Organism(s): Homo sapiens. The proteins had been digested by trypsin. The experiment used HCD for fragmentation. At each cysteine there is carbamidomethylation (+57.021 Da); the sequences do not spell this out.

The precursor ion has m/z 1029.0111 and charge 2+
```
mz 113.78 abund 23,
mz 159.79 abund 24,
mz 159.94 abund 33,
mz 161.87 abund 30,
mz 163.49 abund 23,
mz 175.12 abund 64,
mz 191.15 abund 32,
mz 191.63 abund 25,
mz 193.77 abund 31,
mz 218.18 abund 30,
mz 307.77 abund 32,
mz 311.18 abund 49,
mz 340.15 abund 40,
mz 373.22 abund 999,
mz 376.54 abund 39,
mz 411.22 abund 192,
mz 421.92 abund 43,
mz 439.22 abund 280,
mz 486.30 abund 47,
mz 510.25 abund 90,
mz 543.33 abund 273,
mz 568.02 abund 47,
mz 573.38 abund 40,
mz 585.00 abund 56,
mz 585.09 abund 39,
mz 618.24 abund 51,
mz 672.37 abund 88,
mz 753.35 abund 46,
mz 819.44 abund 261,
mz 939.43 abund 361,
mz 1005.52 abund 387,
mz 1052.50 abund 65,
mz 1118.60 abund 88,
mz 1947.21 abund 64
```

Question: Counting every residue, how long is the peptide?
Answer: It has 17 residues.

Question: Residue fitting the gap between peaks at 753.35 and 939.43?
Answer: Measured gap 186.08 versus residue mass 186.08: a match to tryptophan (W).

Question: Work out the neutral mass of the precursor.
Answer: Computed: 2056.008 Da. Method: (m/z − 1.00728) × 2.

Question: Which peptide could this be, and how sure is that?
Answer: [Gln->pyro-Glu]-QLDVADQWIWFEGLPTR [near certain]

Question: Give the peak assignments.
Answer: y1+ at 175.12, y3+ at 373.22, y4+ at 486.30, y5+ at 543.33, y6+ at 672.37, y7+ at 819.44, y8+ at 1005.52, y9+ at 1118.60, b3+ at 340.15, b4+ at 439.22, b5+ at 510.25, b7+ at 753.35, b8+ at 939.43, b9+ at 1052.50, a4+ at 411.22

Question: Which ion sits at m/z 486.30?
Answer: Assignment for m/z 486.30: y4+, i.e. the last 4 residues (LPTR), charge 1+.

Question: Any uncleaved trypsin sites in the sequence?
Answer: No, none.

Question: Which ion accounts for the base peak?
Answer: The ion y3+ accounts for m/z 373.22: the last 3 residues (PTR), charge 1+.

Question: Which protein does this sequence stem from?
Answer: TP53-target gene 5 protein (TP53TG5, Q9Y2B4), residues 201 to 217.